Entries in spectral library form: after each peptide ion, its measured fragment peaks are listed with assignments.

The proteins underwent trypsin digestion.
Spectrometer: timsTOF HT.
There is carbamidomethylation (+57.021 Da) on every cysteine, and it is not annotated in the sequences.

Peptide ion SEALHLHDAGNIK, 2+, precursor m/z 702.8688
251.150 1
289.125 1
502.297 3 y5
510.261 1
516.244 1 b10^2+
538.264 4 b5
559.280 1
559.311 1 y10^2+
559.817 2
595.336 1
615.820 1
617.321 2 y6
617.332 2
623.343 1
651.340 1
651.349 2 b6
754.381 4 y7
754.396 3
867.468 4 y8
903.430 5 b8
1004.523 2 y9
1004.531 5
1145.530 1 b11
1145.540 9
1188.646 4 y11
1213.588 2
1258.631 2 b12
1386.711 4
1404.727 100 p
How sure: firm, 99%

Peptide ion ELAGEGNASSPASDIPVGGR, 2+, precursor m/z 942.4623
388.232 1 y4
485.284 21 y5
500.226 1 b5
500.247 1
598.367 3 y6
653.280 2 b7-H2O
687.868 1
724.330 3 b8-H2O
742.349 1 b8
800.425 3 y8
821.392 3 y18^2+
829.372 2 b9
880.371 2
898.391 2 b10-H2O
916.387 2
916.406 4 b10
934.449 2
968.510 3
968.521 4 y10
1055.544 5 y11
1142.578 4 y12
1570.762 2 y17
1865.904 8
1883.913 100 p
How sure: firm, 99%

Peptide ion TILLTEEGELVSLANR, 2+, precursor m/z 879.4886
288.122 9
328.224 51 b3
360.198 14 y3
361.194 7
441.308 44 b4
473.285 8 y4
487.260 7
540.299 8
542.353 10 b5
559.356 5
560.307 26
560.316 100 y5
621.408 16
628.375 10
653.389 19 b6-H2O
659.329 15 y12^2+
659.387 23 y6
671.397 12 b6
707.421 12
757.410 9
764.904 8
772.431 18 y14^2+
772.471 44 y7
782.428 12 b7-H2O
800.437 19 b7
800.453 12
806.957 9
832.511 12
857.457 20 b8
861.977 9
870.474 23 p-H2O^2+
901.490 8
901.514 17 y8
943.485 7
958.532 48 y9
958.541 27
959.523 18
965.159 35
986.503 5 b9
1072.533 8
1085.583 8
1088.579 13
1099.599 13 b10
1215.616 16
1216.609 18 y11
1266.665 7
1300.664 7 y12-NH3
1300.688 39
1317.661 36 y12
1412.734 24 y13-H2O
1413.773 43
1430.757 42 y13
1494.799 9
1512.836 70
1525.823 19 y14-H2O
1543.833 29 y14
1611.917 17
1723.926 38
1739.960 50
1748.415 24
1758.909 22
How sure: firm, 99%

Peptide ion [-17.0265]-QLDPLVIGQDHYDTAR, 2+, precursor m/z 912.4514
437.204 3 b4
462.227 1 y4
550.283 3 b5
550.296 4
588.787 2
622.363 1
649.355 4 b6
649.370 2
742.894 3
762.351 1 y6
800.897 1
877.371 2 y7
914.456 1
1062.447 3 y9
1062.474 4
1175.556 2 y10
1484.749 12 y13
1806.862 3
1823.895 100 p
How sure: firm, 99%